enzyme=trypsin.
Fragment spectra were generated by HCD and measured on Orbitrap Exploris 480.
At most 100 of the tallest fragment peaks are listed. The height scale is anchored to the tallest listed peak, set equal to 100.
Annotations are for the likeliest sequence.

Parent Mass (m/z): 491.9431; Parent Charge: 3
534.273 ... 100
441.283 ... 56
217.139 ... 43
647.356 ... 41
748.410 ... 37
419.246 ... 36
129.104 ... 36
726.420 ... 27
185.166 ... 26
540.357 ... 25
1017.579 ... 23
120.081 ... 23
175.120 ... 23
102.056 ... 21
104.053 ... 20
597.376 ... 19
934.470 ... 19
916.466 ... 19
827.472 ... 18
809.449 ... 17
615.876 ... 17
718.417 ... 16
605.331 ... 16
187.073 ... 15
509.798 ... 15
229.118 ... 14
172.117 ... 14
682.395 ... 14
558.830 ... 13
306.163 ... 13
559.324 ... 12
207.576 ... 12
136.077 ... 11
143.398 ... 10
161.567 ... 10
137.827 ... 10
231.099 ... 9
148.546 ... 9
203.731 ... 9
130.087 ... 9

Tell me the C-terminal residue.
Residue: arginine (R).

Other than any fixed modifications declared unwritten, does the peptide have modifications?
No modifications to list.

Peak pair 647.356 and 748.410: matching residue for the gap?
Subtraction gives 101.054, which matches the residue mass of threonine (T) (101.048).

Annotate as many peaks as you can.
y4 (534.273) | b5 (441.283) | y5 (647.356) | y6 (748.410) | y3 (419.246) | b8 (726.420) | b6 (540.357) | b3-H2O^2 (120.081) | y1 (175.120) | immonium E (102.056) | immonium M (104.053) | b7 (597.376) | y8 (934.470) | y8-H2O (916.466) | b9 (827.472) | b9-H2O (809.449) | int. GE (187.073) | int. LD (229.118) | y2 (306.163) | int. ET (231.099)

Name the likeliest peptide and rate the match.
KAGAIVGETLDLMR
Posterior probability: 0.99

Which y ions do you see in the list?
y1, y2, y3, y4, y5, y6 and y8.

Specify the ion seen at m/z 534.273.
That peak, m/z 534.273, is y4: the last 4 residues (DLMR), charge 1+.

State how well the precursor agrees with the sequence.
Against the calculated m/z of 491.9413, the error is +3.6 ppm.

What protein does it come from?
Methionine aminopeptidase (map, A0A8S0VVW3), residues 15 to 28.